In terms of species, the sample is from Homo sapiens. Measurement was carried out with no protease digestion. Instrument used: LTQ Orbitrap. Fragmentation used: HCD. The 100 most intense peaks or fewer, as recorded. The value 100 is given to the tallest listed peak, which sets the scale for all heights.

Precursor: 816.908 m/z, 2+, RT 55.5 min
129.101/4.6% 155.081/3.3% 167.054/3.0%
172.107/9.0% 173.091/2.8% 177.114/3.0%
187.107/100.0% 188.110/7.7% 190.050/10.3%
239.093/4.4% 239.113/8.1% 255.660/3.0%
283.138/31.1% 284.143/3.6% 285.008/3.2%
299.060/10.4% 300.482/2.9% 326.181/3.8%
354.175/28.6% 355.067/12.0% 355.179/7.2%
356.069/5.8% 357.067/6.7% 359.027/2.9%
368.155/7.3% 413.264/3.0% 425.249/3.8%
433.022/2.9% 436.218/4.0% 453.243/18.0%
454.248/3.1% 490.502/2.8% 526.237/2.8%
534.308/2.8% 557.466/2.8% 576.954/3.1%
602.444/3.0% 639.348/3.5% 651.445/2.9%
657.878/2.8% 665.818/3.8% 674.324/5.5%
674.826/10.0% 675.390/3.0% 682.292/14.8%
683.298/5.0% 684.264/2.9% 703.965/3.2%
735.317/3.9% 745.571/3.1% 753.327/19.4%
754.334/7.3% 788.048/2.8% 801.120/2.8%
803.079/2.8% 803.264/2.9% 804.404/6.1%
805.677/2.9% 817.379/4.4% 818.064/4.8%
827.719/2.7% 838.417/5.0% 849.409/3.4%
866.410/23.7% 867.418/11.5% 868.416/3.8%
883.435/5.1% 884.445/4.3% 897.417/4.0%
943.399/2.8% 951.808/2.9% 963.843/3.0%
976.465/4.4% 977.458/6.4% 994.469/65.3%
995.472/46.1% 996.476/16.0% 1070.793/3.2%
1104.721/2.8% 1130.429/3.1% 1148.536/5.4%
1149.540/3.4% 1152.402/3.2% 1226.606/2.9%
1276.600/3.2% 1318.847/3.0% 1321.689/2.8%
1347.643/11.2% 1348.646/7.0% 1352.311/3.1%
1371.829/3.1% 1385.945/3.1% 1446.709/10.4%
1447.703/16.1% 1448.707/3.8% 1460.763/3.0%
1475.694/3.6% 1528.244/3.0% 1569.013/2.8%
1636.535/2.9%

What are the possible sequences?
THEWQALQPGQAVPA, probability 0.99

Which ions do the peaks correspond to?
int(PG) at 155.081, y2 at 187.107, y2 isotope at 188.110, b2 at 239.113, int(QPG) at 283.138, int(QPG) isotope at 284.143, int(PGQA) at 354.175, int(PGQA) isotope at 355.179, b3 at 368.155, int(PGQAV) at 453.243, int(PGQAV) isotope at 454.248, y7 at 639.348, b12^2+ at 674.324, b5 at 682.292, b5 isotope at 683.298, b6-H2O at 735.317, b6 at 753.327, b6 isotope at 754.334, a7 at 838.417, b7 at 866.410, b7 isotope at 867.418, b7 2nd isotope at 868.416, b8-H2O at 976.465, b8 at 994.469, b8 isotope at 995.472, b8 2nd isotope at 996.476, b10 at 1148.536, b10 isotope at 1149.540, b11 at 1276.600, b12 at 1347.643, b12 isotope at 1348.646, b13 at 1446.709, b13 isotope at 1447.703, b13 2nd isotope at 1448.707

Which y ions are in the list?
y2 and y7.

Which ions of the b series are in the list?
b2, b3, b5, b6, b7, b8, b10, b11, b12 and b13.

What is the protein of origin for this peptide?
Nucleotide exchange factor SIL1 (SIL1, Q9H173), residues 73 to 87.

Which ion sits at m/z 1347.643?
The peak at m/z 1347.643 comes from b12, that is, the first 12 residues (THEWQALQPGQA), charge 1+.